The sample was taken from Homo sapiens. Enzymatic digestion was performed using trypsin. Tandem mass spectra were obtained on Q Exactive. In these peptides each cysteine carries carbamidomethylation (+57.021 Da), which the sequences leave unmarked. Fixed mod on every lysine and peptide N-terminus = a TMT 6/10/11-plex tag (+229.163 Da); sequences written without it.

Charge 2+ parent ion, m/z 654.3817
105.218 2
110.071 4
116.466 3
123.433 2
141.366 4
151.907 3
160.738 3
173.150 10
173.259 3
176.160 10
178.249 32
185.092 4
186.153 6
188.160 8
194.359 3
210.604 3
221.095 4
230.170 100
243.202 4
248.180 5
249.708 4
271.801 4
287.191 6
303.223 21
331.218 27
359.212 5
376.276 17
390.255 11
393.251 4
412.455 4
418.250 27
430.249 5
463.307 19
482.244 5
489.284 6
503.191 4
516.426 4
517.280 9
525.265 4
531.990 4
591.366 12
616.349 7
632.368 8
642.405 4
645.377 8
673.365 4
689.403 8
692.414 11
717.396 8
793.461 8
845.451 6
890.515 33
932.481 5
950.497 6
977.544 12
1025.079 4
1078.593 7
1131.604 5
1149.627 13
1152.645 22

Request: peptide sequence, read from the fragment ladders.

The neutral mass calculated from the precursor m/z 654.3817 and charge 2+ is 1306.749 Da.

The y ladder begins at 19.018 (water plus a proton) and is read from the C-terminus:
y1 376.276: +357.258 = K(+229.16)
y2 463.307: +87.031 = S
y3 591.366: +128.059 = Q
y4 692.414: +101.048 = T
y5 793.461: +101.047 = T
y6 890.515: +97.054 = P
y7 977.544: +87.029 = S
Last y ion to whole peptide (MH+): 330.21 = T with the terminal +229.16

Series: b; read from: N-terminus; start: a proton (1.007):
b1 331.218: +330.211 = T with the terminal +229.16
b2 418.250: +87.032 = S
b4 616.349: +198.099 = a gap that could be P + T
b5 717.396: +101.047 = T
b6 845.451: +128.055 = Q
b7 932.481: +87.030 = S
Subtracting water and the last b ion from MH+: 357.26 = K(+229.16)

Matched to TSPTTQSK, 1306.750 Da calc.

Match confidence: 0.99
Peaks accounted for: 185.09 -> int(SP), 230.17 -> cleaved tag, 303.22 -> a(1), 331.22 -> b(1), 376.28 -> y(1), 390.26 -> a(2), 418.25 -> b(2), 463.31 -> y(2), 591.37 -> y(3), 616.35 -> b(4), 645.38 -> prec-H2O 2+, 689.40 -> a(5), 692.41 -> y(4), 717.40 -> b(5), 793.46 -> y(5), 845.45 -> b(6), 890.52 -> y(6), 932.48 -> b(7), 977.54 -> y(7)